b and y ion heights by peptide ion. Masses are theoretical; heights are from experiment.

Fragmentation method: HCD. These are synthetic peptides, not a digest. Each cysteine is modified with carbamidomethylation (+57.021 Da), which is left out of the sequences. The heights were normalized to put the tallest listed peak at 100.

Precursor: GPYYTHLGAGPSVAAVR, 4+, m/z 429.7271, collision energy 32
m=155.081;h=18 [b2]
m=175.119;h=21 [y1]
m=208.634;h=3 [y4^2]
m=274.187;h=19 [y2]
m=318.145;h=5 [b3]
m=345.224;h=48 [y3]
m=416.262;h=100 [y4]
m=480.732;h=1 [b9^2]
m=509.243;h=3 [b10^2]
m=515.330;h=10 [y5]
m=601.285;h=1 [b12^2]
m=602.362;h=8 [y6]
m=686.338;h=1 [b14^2]
m=719.315;h=2 [b6]
m=960.457;h=1 [b9]
m=1017.479;h=3 [b10]

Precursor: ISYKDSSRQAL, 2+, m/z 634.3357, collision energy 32
m=132.102;h=2 [y1]
m=201.123;h=11 [b2]
m=203.139;h=2 [y2]
m=331.198;h=1 [y3]
m=364.187;h=1 [b3]
m=452.746;h=32 [y8^2]
m=469.241;h=3 [b8^2]
m=487.299;h=2 [y4]
m=492.282;h=1 [b4]
m=533.270;h=3 [b9^2]
m=534.278;h=35 [y9^2]
m=568.788;h=14 [b10^2]
m=574.331;h=7 [y5]
m=577.794;h=67 [y10^2]
m=607.309;h=5 [b5]
m=661.363;h=37 [y6]
m=694.341;h=1 [b6]
m=776.390;h=100 [y7]
m=781.373;h=1 [b7]
m=904.485;h=42 [y8]
m=937.474;h=2 [b8]
m=1065.532;h=1 [b9]
m=1067.548;h=21 [y9]
m=1136.569;h=2 [b10]
m=1154.580;h=14 [y10]

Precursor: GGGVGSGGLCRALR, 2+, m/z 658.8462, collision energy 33
m=115.050;h=2 [b2]
m=172.072;h=20 [b3]
m=175.119;h=100 [y1]
m=271.140;h=18 [b4]
m=288.203;h=11 [y2]
m=328.162;h=7 [b5]
m=359.240;h=24 [y3]
m=415.194;h=4 [b6]
m=423.242;h=4 [y7^2]
m=451.753;h=9 [y8^2]
m=495.269;h=10 [y9^2]
m=515.341;h=4 [y4]
m=523.780;h=20 [y10^2]
m=571.790;h=2 [b13^2]
m=573.314;h=12 [y11^2]
m=601.825;h=19 [y12^2]
m=630.336;h=9 [y13^2]
m=642.321;h=4 [b9]
m=675.372;h=3 [y5]
m=845.477;h=2 [y7]
m=958.452;h=11 [b11]
m=989.531;h=5 [y9]
m=1046.552;h=13 [y10]
m=1142.573;h=45 [b13]

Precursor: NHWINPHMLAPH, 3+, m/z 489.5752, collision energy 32
m=156.077;h=84 [y1]
m=252.109;h=97 [b2]
m=253.130;h=100 [y2]
m=276.140;h=1 [b4^2]
m=324.167;h=18 [y3]
m=333.161;h=3 [b5^2]
m=353.179;h=31 [y6^2]
m=381.688;h=2 [b6^2]
m=401.705;h=41 [y7^2]
m=437.251;h=19 [y4]
m=438.188;h=27 [b3]
m=450.217;h=43 [b7^2]
m=458.727;h=16 [y8^2]
m=515.269;h=16 [y9^2]
m=515.737;h=28 [b8^2]
m=551.273;h=21 [b4]
m=568.291;h=43 [y5]
m=572.279;h=19 [b9^2]
m=607.798;h=16 [b10^2]
m=608.308;h=27 [y10^2]
m=656.324;h=1 [b11^2]
m=665.315;h=28 [b5]
m=676.838;h=1 [y11^2]
m=705.350;h=13 [y6]
m=762.368;h=10 [b6]
m=802.403;h=18 [y7]
m=899.427;h=3 [b7]
m=916.446;h=7 [y8]
m=1029.530;h=1 [y9]
m=1214.589;h=1 [b10]

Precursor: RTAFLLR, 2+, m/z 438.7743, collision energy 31
m=175.119;h=100 [y1]
m=238.634;h=1 [b4^2]
m=258.156;h=2 [b2]
m=274.681;h=1 [y4^2]
m=288.203;h=4 [y2]
m=295.176;h=1 [b5^2]
m=329.193;h=4 [b3]
m=351.719;h=2 [b6^2]
m=401.287;h=4 [y3]
m=476.262;h=28 [b4]
m=548.355;h=8 [y4]
m=589.346;h=58 [b5]
m=619.393;h=24 [y5]
m=702.430;h=37 [b6]
m=720.440;h=40 [y6]

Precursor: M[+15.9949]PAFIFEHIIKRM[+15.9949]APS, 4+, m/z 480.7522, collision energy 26
m=106.050;h=34 [y1]
m=203.103;h=61 [y2]
m=245.095;h=16 [b2]
m=316.133;h=9 [b3]
m=356.871;h=24 [y9^3]
m=399.885;h=6 [y10^3]
m=409.731;h=10 [y7^2]
m=448.908;h=93 [y11^3]
m=463.201;h=20 [b4]
m=466.273;h=28 [y8^2]
m=486.603;h=33 [y12^3]
m=495.231;h=7 [b8^2]
m=534.803;h=62 [y9^2]
m=535.625;h=23 [y13^3]
m=559.304;h=29 [y14^3]
m=573.302;h=9 [b14^3]
m=576.285;h=21 [b5]
m=577.276;h=7 [y5]
m=591.655;h=100 [y15^3]
m=599.324;h=40 [y10^2]
m=672.858;h=83 [y11^2]
m=723.353;h=7 [b6]
m=729.400;h=37 [y12^2]
m=802.935;h=22 [y13^2]
m=818.455;h=7 [y7]
m=838.453;h=10 [y14^2]